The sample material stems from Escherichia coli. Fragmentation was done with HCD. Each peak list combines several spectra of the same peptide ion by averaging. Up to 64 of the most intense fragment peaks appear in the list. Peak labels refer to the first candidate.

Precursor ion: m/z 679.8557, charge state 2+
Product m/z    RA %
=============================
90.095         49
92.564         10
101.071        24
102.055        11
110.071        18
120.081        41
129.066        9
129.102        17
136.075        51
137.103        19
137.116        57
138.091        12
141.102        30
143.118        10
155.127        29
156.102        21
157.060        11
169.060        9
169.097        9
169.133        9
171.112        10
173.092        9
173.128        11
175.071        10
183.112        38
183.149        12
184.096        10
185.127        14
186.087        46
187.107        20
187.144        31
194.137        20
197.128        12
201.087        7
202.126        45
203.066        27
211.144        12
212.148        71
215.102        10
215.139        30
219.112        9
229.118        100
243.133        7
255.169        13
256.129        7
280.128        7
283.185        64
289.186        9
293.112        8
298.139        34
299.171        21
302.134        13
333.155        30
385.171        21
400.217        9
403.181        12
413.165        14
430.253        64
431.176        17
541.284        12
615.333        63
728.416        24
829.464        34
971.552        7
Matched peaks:
y1+ +K[+8.0142]: 155.127
y2+ +G: 212.148
y3+ +A: 283.185
y4+ +F: 430.253
y6+ +GQ: 615.333
y7+ +L: 728.416
y8+ +T: 829.464
b2+ +DL: 229.118
b4+ +SD: 431.176
y1-H2O+: 137.116
y2-H2O+: 194.137
y5-NH3+: 541.284
b3-H2O+: 298.139
b4-H2O+: 413.165
a4+: 403.181
internal LGQ: 299.171
internal SDV: 302.134
internal GQF: 333.155
internal TLGQ: 400.217
imm Q: 101.071
imm F: 120.081
Sequence: DLSDVTLGQFAGK[+8.0142] (99%)
Modified residues: a heavy SILAC label on K13; Chemical formula: C53[13C]6H95N13[15N]2O21; Bond coverage: 9 of 12; Protein: Thiol peroxidase (tpx, P0A862); Order taken from the database: D1-L2, S3-D4, G8-Q9